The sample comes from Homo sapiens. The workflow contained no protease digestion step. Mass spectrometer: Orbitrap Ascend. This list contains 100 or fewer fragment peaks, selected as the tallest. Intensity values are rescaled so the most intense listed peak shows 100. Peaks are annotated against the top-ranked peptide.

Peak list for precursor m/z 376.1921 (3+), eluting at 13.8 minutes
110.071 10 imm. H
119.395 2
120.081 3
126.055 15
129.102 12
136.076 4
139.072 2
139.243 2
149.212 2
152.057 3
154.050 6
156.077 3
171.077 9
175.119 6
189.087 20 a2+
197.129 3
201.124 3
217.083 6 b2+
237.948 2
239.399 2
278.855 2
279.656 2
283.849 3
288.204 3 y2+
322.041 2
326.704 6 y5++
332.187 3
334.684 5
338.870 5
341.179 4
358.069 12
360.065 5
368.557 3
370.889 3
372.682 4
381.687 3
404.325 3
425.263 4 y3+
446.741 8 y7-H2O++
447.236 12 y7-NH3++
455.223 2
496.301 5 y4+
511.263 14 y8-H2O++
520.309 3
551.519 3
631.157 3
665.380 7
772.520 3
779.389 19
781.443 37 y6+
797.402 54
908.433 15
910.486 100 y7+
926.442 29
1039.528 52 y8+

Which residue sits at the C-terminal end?
Leucine or isoleucine, written L/I.

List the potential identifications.
SEEERAHRL
Confidence: 0.99
Other possibilities: none found

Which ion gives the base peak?
mz=910.486; ion=y7+; description=the last 7 residues (EERAHRL), charge 1+

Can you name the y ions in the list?
y2, y3, y4, y5, y6, y7 and y8.

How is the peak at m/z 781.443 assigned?
The ion observed at m/z 781.443 is y6+. It represents the last 6 residues (ERAHRL), charge 1+.

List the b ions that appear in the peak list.
b2.